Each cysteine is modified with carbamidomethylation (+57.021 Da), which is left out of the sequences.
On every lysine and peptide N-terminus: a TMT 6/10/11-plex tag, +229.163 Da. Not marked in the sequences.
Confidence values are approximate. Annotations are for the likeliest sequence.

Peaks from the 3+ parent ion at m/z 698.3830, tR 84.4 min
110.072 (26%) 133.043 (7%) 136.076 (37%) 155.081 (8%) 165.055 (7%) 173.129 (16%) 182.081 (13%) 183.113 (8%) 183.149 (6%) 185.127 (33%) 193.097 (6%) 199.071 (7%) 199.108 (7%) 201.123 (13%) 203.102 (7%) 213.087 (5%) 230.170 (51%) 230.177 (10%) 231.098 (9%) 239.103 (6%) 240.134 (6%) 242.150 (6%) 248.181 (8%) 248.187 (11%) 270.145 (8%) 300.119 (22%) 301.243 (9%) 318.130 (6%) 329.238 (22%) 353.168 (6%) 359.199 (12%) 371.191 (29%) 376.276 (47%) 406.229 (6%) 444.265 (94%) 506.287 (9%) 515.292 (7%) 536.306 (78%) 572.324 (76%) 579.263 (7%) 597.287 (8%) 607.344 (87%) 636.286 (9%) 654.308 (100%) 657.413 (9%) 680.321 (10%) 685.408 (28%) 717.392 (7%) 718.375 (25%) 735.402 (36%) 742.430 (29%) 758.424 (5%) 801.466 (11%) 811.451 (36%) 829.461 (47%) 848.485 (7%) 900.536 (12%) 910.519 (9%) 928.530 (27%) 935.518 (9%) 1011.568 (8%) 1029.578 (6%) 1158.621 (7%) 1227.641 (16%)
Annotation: y1 +K = 376.276, y2 +C = 536.306, y3 +A = 607.344, y4 +Q = 735.402, y5 +L = 848.485, y6 +S = 935.518, b1 +V = 329.238, b2 +N(+0.98) = 444.265, b3 +Q = 572.324, b4 +I = 685.408, b5 +G = 742.430, b6 +S = 829.461, b7 +V = 928.530, b8 +T = 1029.578, b9 +E = 1158.621, y4-18 = 717.392, y4-17 = 718.375, b6-18 = 811.451, b7-18 = 910.519, b8-18 = 1011.568, b10-18 = 1227.641, a1 = 301.243, a4 = 657.413, a6 = 801.466, a7 = 900.536, VT-28 internal = 173.129, VT-18 internal = 183.113, VT internal = 201.123, TE-28 internal = 203.102, TE-18 internal = 213.087, TE internal = 231.098, QI internal = 242.150, TES-18 internal = 300.119, TES internal = 318.130, immonium C(cam) = 133.043, intact tag = 230.170
Best hit: VN(+0.98)QIGSVTESLQACK 75% or VN(+0.98)QIGSVTESIQACK 25%

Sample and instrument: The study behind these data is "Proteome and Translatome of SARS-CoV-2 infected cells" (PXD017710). The sample comes from Homo sapiens. Experimental condition: run type: fraction series; material: cells; fraction: 4. The protease here was trypsin. Spectra were recorded on Q Exactive HF using HCD fragmentation.